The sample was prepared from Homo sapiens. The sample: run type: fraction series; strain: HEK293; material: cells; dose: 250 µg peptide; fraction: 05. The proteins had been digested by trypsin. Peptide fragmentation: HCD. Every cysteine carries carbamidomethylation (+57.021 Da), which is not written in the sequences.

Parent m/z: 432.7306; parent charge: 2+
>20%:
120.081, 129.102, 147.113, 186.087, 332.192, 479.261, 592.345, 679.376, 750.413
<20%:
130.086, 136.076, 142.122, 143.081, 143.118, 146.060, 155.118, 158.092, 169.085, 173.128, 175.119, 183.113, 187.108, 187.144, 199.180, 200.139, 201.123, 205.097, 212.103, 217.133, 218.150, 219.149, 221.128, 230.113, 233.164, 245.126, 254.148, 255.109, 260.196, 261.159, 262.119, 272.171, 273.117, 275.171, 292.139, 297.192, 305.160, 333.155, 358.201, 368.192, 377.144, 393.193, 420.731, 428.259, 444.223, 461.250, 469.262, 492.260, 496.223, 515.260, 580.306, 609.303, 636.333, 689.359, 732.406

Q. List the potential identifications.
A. [+43.0058]-AASIFGGAK (confidence 0.99)

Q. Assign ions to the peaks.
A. 120.081: imm F; 129.102: y1-H2O; 130.086: y1-NH3; 147.113: y1; 158.092: a2; 186.087: b2; 200.139: y2-H2O; 201.123: y2-NH3; 205.097: int. FG; 218.150: y2; 233.164: int. IF-CO; 245.126: a3; 255.109: b3-H2O; 261.159: int. IF; 262.119: int. FGG; 273.117: b3; 275.171: y3; 332.192: y4; 333.155: int. FGGA; 368.192: b4-H2O; 479.261: y5; 515.260: b5-H2O; 592.345: y6; 679.376: y7; 732.406: y8-H2O; 750.413: y8

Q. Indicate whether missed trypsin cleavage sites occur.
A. Count: 0.